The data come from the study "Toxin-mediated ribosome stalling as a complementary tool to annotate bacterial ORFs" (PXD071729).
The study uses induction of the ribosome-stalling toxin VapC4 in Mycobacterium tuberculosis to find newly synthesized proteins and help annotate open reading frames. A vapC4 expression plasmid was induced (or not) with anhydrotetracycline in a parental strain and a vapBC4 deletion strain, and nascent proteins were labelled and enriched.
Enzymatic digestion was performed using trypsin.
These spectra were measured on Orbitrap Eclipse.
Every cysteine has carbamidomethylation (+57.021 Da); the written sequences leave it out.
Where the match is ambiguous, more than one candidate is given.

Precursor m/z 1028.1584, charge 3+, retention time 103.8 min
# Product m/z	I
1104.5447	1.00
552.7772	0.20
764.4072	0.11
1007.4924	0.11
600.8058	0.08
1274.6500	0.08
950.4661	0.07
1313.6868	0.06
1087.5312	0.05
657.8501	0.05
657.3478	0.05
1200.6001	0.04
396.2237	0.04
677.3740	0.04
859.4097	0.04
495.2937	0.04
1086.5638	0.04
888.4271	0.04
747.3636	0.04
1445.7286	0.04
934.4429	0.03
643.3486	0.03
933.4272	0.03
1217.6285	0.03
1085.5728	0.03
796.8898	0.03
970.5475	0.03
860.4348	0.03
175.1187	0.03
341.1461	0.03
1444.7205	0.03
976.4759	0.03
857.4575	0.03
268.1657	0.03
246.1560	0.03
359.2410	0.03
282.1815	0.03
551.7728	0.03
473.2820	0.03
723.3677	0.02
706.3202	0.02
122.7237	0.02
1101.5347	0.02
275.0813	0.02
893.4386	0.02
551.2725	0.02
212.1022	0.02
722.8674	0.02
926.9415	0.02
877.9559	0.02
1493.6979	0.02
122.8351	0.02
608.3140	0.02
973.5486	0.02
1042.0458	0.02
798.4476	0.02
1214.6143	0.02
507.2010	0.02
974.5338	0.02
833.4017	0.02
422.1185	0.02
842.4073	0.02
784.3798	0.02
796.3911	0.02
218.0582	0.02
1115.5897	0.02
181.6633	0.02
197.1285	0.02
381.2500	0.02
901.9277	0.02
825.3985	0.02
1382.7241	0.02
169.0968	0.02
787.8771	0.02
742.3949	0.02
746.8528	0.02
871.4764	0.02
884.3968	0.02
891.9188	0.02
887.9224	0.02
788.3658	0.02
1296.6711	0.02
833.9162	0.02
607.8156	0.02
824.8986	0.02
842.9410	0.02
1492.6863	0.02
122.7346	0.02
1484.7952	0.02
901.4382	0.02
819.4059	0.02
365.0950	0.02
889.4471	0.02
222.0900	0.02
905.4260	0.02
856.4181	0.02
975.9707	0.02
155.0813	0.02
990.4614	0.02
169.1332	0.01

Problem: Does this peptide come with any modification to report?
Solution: Yes. Modification entry: oxidation on M14.

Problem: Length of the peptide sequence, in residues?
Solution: A total of 29 residues.

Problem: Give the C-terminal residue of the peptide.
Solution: R, that is, arginine.

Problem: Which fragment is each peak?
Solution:
- 155.0813: internal PG
- 169.0968: internal PA
- 169.1332: a2
- 175.1187: y1
- 197.1285: b2
- 212.1022: internal NP
- 218.0582: internal GC
- 246.1560: y2
- 268.1657: b3
- 275.0813: internal GCG
- 282.1815: internal PAL
- 341.1461: internal PGGE
- 359.2410: y3
- 365.0950: internal M[Oxidation]GC
- 381.2500: b4
- 396.2237: internal PALN
- 422.1185: internal M[Oxidation]GCG
- 473.2820: y4
- 495.2937: b5
- 552.7772: y11(2+)
- 600.8058: b11(2+)
- 657.3478: b12(2+)
- 657.8501: b12(2+) M+1
- 677.3740: y6
- 706.3202: internal PHQIDD
- 722.8674: b13(2+)
- 723.3677: b13(2+) M+1
- 764.4072: y7
- 787.8771: b14-NH3(2+)
- 796.3911: b14(2+)
- 796.8898: b14(2+) M+1
- 824.8986: b15(2+)
- 825.3985: b15(2+) M+1
- 857.4575: b8
- 893.4386: y8
- 933.4272: b17(2+)
- 950.4661: y9
- 970.5475: b9
- 990.4614: y10-NH3
- 1007.4924: y10
- 1085.5728: b10
- 1104.5447: y11
- 1200.6001: b11
- 1217.6285: y12
- 1274.6500: y13
- 1296.6711: b12-NH3
- 1313.6868: b12
- 1444.7205: b13
- 1445.7286: b13 M+1

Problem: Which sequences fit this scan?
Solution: VPALNPHQIDDLMM[Oxidation]GCGLPGGESGFNIAR (confident)

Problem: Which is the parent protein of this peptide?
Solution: Probable beta-ketoacyl CoA thiolase FadA3 (fadA3, O53422), residues 42 to 70.

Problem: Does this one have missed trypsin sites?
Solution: Zero missed sites.